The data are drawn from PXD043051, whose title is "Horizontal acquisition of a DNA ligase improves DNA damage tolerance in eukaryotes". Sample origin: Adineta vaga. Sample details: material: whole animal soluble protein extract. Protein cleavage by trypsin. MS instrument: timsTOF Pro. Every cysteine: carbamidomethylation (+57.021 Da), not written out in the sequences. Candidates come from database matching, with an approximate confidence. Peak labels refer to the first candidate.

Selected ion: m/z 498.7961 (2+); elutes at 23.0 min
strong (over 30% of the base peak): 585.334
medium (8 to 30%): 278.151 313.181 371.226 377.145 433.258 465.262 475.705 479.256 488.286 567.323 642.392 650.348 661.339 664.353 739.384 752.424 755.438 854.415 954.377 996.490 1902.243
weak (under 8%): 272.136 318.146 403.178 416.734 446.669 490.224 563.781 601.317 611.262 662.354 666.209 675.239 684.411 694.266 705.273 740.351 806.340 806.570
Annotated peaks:
  313.181 b3
  488.286 y4
  585.334 y5
  684.411 y6
  755.438 y7
Peptide call: IQAVPLNNK
Estimated probability: 0.99
Not ruled out: -
Molecular formula: C44H77N13O13; Calculated monoisotopic mass: 995.5764 Da; Precursor error: +1.3 ppm; Explained intensity: 32%; Bond coverage: 4 of 8; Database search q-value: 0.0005; Stretches of unproven order: I1-Q2, L6-K9